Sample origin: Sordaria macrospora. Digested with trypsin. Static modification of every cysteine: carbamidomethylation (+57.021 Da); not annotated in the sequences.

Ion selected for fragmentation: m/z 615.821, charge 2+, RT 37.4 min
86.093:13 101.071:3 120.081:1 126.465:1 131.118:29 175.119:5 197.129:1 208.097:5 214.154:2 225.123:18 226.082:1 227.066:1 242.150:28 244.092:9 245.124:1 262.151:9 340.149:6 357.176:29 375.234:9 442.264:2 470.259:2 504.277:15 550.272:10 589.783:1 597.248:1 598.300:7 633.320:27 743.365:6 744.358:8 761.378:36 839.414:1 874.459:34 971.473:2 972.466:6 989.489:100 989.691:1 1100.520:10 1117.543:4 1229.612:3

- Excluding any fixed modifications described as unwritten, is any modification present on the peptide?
  None to report.

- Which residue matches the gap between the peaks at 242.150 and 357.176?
  They sit 115.026 apart, and that matches aspartate (D) (residue mass 115.027).

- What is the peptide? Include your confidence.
  LQDLQEELSR [99%]

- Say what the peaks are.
  175.12  y1 +R
262.15  y2 +S
375.23  y3 +L
504.28  y4 +E
633.32  y5 +E
761.38  y6 +Q
874.46  y7 +L
989.49  y8 +D
1117.54  y9 +Q
242.15  b2 +LQ
357.18  b3 +D
470.26  b4 +L
245.12  y2-NH3
743.37  y6-H2O
744.36  y6-NH3
971.47  y8-H2O
972.47  y8-NH3
1100.52  y9-NH3
550.27  y9-H2O²⁺
225.12  b2-NH3
340.15  b3-NH3
214.15  a2
442.26  a4
244.09  int. QD
101.07  imm. Q

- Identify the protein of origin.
  Protein CASP (SMACR_04463, A0A8S9A133), residues 436 to 445.

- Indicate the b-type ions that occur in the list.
  b2, b3 and b4.

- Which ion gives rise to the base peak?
  m/z 989.489 is y8: the last 8 residues (DLQEELSR), charge 1+.

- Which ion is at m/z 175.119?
  The peak at m/z 175.119 is the ion y1, which here means the last residue (R), charge 1+.